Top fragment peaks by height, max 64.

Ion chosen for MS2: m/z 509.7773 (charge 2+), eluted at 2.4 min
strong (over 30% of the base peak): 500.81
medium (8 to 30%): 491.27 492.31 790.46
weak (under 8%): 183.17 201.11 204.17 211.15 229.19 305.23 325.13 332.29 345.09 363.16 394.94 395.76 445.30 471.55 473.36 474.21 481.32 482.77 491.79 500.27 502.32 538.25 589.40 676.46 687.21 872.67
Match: EVNSSGIGKK (prob. 0.99)
Modified residues: none
Monoisotopic mass: 1017.5455 Da
Precursor error: -5.3 ppm
From protein: Serine hydroxymethyltransferase (AB1Y20_017475, A0AB34JP43)
Position in protein: 449-458
Order not fixed by the main ion series: E1-V2, G8-K10
Peak annotations:
332.29	y(3)
445.30	y(4)
502.32	y(5)
589.40	y(6)
676.46	y(7)
790.46	y(8)
395.76	y(8)^2
229.19	b(2)
211.15	b(2)-H2O
325.13	b(3)-H2O
500.27	b(5)-NH3
201.11	a(2)
500.81	precursor-H2O^2

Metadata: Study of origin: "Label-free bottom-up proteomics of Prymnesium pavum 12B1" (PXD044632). Species of origin: Prymnesium parvum. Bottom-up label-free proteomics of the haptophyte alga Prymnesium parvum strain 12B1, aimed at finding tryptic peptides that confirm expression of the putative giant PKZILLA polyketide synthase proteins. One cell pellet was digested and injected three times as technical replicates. Recorded for this sample: strain: 12B1; material: lyophilized cell pellet; extract: tryptic peptides (urea/SDS lysate). Proteolytic enzyme: trypsin. Spectra from Orbitrap Fusion, fragmentation method CID. The fragment scans are low resolution (about ±0.5 m/z).